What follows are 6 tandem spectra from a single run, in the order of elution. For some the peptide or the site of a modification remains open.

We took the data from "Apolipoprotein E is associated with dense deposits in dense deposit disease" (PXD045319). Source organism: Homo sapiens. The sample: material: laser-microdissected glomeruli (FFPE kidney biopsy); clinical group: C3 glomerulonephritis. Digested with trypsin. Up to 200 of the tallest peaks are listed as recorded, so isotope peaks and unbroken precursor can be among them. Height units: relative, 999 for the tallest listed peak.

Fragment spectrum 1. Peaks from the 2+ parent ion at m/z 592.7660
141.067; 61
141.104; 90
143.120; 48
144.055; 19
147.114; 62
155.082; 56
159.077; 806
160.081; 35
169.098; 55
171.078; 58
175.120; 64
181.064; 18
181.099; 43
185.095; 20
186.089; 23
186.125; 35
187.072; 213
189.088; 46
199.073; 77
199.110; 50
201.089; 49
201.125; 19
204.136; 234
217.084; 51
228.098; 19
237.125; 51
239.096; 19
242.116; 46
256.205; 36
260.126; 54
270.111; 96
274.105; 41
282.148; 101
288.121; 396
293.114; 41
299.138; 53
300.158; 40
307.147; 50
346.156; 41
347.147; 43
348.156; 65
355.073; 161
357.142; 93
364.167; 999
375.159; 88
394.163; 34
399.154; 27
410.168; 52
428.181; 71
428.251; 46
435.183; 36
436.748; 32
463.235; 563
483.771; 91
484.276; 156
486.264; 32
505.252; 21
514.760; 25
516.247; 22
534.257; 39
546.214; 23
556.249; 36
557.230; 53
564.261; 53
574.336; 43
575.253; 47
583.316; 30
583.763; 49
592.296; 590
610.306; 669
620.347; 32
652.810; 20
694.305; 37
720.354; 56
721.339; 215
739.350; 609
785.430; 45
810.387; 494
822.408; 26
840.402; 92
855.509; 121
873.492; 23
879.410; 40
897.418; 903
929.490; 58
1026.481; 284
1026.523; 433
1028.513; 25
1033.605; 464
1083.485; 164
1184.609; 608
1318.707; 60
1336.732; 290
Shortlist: no confident match

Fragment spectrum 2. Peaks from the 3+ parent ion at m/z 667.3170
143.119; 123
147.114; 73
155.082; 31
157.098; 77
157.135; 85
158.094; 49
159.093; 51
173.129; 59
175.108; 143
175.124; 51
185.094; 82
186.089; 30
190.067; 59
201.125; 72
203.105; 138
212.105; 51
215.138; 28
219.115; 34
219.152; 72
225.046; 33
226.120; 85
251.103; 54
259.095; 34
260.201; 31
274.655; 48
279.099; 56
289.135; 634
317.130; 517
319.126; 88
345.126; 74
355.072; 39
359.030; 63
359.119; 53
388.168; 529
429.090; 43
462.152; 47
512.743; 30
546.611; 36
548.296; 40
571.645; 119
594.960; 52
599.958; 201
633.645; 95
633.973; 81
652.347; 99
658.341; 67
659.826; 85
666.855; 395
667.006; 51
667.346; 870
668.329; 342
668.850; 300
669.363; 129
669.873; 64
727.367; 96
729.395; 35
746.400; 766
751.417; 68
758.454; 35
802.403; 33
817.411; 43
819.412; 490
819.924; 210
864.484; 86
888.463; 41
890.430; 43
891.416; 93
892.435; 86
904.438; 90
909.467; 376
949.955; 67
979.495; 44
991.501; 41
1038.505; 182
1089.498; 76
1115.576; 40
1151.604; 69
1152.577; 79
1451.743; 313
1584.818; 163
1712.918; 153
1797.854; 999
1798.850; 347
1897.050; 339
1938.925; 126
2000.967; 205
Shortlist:
1) TTC(+57.02)WDGKLEYPTC(+57.02)AK(+14.02)R: 90%
Share of listed intensity explained: 36%
Ions assigned: 158.09 [y1-NH3]; 159.09 [Imm-W]; 175.11 [a2]; 185.09 [b2-H2O]; 203.11 [b2]; 274.66 [y4^2]; 345.13 [b3-H2O]; 546.61 [y13^3]; 548.30 [y4]; 599.96 [y14^3]; 746.40 [y6]; 819.41 [y13^2]; 890.43 [y14-H2O^2]; 892.44 [y7-NH3]; 909.47 [y7]; 949.96 [y15^2]; 1038.51 [y8]; 1151.60 [y9]; 1451.74 [y12]; 1797.85 [y14]; 1798.85 [y14 13C]

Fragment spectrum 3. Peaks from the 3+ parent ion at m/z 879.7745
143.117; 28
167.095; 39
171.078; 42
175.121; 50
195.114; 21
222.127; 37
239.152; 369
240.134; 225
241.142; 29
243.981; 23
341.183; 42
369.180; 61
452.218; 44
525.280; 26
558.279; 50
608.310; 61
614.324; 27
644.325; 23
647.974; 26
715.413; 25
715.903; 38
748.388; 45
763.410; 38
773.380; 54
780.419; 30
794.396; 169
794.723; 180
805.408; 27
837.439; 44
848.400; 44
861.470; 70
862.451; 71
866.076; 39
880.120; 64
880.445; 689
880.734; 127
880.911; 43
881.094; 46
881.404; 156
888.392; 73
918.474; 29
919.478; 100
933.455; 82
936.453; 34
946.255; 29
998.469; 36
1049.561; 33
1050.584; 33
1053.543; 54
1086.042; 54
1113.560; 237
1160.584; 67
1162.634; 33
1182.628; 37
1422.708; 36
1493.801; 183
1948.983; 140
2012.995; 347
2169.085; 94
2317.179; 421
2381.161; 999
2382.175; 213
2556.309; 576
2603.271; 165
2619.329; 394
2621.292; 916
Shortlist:
1) QKPDGVFQEDAPVIH(+57.02)QEM(+15.99)IGGLR: 40%
2) something unlisted: 60%
Ions assigned: 175.12 [y1]; 239.15 [b2-H2O]; 240.13 [b2-NH3]; 341.18 [int. KPD]; 369.18 [int. PDGV]; 452.22 [b4-NH3]; 608.31 [b6-NH3]; 794.40 [y21^3]; 919.48 [y8]; 933.46 [y16^2]; 998.47 [y17-NH3^2]; 1049.56 [y9-CH4SO]; 1113.56 [y9]; 1162.63 [y10-CH4SO]; 1493.80 [y13]; 2013.00 [y17]; 2169.09 [y19]; 2317.18 [y21-CH4SO]; 2381.16 [y21]; 2382.18 [y21 13C]

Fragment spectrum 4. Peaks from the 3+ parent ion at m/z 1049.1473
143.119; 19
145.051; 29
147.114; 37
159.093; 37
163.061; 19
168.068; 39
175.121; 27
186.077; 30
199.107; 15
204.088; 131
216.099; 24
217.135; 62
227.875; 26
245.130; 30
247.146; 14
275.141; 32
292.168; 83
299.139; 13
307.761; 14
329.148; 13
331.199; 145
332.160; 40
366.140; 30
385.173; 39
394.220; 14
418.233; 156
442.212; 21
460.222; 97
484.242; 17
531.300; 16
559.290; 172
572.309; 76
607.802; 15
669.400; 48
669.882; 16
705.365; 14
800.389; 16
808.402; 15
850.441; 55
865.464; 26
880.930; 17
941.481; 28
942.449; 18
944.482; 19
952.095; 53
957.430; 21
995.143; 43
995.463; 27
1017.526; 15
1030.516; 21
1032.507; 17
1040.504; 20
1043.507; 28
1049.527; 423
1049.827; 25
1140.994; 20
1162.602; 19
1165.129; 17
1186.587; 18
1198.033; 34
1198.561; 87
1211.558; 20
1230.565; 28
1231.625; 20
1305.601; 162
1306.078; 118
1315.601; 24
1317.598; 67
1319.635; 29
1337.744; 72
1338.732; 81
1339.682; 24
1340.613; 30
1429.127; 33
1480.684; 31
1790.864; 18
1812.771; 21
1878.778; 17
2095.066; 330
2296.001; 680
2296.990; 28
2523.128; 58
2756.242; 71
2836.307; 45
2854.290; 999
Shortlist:
1) YKPFSQVPTGEVFYYSC(+57.02)EYNFVSPSK and a sodium ion in place of a proton (+21.982 Da), position not fixed by the fragments: 40%
2) something unlisted: 60%
Ions assigned: 147.11 [y1]; 199.11 [int. PT]; 216.10 [int. SQ]; 217.14 [int. PF-CO]; 245.13 [int. PF]; 247.15 [int. VF]; 275.14 [b2-NH3]; 292.17 [b2]; 331.20 [y3]; 332.16 [int. PFS]; 418.23 [y4]; 460.22 [int. PFSQ]; 559.29 [int. PFSQV]; 850.44 [b7]; 941.48 [y8]; 1198.03 [y20^2]; 1230.57 [y10]; 1305.60 [y22^2]; 1306.08 [b21-H2O^2]; 1317.60 [y11]; 2296.00 [y19]; 2296.99 [y19 13C]; 2523.13 [y21]; 2836.31 [y24-H2O]; 2854.29 [y24]

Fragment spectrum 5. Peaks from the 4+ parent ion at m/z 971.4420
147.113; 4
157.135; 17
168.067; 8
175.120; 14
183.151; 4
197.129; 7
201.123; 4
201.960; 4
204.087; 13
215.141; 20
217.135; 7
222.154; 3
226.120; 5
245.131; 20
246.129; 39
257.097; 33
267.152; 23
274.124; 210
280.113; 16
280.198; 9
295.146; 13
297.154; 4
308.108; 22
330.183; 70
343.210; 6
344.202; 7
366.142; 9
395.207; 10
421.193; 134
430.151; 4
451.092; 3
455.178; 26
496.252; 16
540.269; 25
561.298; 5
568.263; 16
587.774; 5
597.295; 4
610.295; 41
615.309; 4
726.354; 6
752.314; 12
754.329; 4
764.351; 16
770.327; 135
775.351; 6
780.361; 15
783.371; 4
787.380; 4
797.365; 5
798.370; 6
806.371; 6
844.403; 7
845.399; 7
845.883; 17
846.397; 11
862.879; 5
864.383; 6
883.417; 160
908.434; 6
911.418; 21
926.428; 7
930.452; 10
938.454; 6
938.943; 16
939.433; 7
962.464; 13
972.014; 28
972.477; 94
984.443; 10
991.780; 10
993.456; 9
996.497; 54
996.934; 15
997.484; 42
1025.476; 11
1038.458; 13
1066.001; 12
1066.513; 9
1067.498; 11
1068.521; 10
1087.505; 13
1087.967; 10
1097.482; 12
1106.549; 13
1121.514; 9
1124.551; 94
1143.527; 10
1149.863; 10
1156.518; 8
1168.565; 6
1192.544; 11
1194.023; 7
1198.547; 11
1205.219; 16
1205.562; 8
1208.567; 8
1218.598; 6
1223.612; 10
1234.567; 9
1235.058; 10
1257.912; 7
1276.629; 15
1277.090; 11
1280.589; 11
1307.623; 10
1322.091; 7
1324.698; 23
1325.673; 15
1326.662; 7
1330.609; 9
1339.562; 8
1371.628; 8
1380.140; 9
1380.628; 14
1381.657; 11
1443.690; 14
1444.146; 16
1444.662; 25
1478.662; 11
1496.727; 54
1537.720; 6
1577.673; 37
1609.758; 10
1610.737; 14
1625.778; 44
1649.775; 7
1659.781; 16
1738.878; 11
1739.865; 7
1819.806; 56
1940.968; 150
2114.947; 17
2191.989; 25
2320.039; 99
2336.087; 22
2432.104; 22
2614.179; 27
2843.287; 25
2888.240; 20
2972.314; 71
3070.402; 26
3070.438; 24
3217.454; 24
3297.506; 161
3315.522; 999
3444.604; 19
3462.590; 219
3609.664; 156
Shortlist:
1) LC(+57.02)FFPFVEN(-17.03)GHSESSGQTHLEGDTVQIIC(+57.02)NTGYR: 40%
2) LC(+57.02)FFPFVENGHSESSGQ(-17.03)THLEGDTVQIIC(+57.02)NTGYR: 25%
3) something unlisted: 35%
The doubt is over which residue is modified.
Ions assigned (top candidate): 175.12 [y1]; 201.12 [int. TV]; 217.14 [int. FP-CO]; 245.13 [int. FP]; 246.13 [a2]; 267.15 [int. FF-CO]; 274.12 [b2]; 280.11 [int. C(+57.02)F-CO]; 295.15 [int. FF]; 308.11 [int. C(+57.02)F]; 344.20 [int. PFV]; 395.21 [y3]; 421.19 [b3]; 455.18 [int. C(+57.02)FF]; 496.25 [y4]; 540.27 [a4]; 568.26 [b4]; 610.30 [y5]; 752.31 [y6-H2O]; 770.33 [y6]; 883.42 [y7]; 938.45 [y16^2]; 996.50 [y8]; 1106.55 [y9-H2O]; 1124.55 [y9]; 1168.57 [y21^2]; 1194.02 [b21^2]; 1444.15 [b26^2]; 1496.73 [y13]; 1625.78 [y14]; 2336.09 [y21]; 2843.29 [y26]; 2972.31 [y27]; 3297.51 [y30-H2O]; 3315.52 [y30]; 3444.60 [y31-H2O]; 3462.59 [y31]; 3609.66 [y32]

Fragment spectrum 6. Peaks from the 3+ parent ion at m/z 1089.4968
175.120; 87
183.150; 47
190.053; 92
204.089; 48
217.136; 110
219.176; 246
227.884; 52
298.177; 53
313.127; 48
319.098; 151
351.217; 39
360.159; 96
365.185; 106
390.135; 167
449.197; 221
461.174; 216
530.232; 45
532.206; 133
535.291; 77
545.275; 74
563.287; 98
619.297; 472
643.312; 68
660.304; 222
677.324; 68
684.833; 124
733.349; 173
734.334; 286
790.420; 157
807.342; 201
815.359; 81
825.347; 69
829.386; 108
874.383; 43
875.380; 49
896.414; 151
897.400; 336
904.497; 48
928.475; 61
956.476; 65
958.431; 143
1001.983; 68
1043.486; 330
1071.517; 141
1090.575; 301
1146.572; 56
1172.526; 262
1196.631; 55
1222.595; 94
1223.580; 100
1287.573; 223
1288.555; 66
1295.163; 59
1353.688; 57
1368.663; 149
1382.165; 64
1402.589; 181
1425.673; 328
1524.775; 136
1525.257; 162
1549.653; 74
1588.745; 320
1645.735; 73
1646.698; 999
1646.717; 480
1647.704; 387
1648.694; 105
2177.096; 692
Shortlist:
1) TAGYGINILGM(+15.99)DPLSTPFDN(+0.98)EFYNGLC(+57.02)NR: 95%
Share of listed intensity explained: 42%
Ions assigned: 175.12 [y1]; 298.18 [int. PLS]; 360.16 [int. PFD]; 449.20 [y3]; 535.29 [a6]; 545.28 [b6-H2O]; 563.29 [b6]; 619.30 [y5]; 660.30 [b7-NH3]; 677.32 [b7]; 733.35 [y6]; 790.42 [b8]; 874.38 [y14^2]; 896.41 [y7]; 1043.49 [y8]; 1172.53 [y9]; 1222.60 [b12]; 1287.57 [y10]; 1402.59 [y11]; 1549.65 [y12]; 1646.70 [y13]; 1647.70 [y13 13C]; 1648.69 [y13 13C2]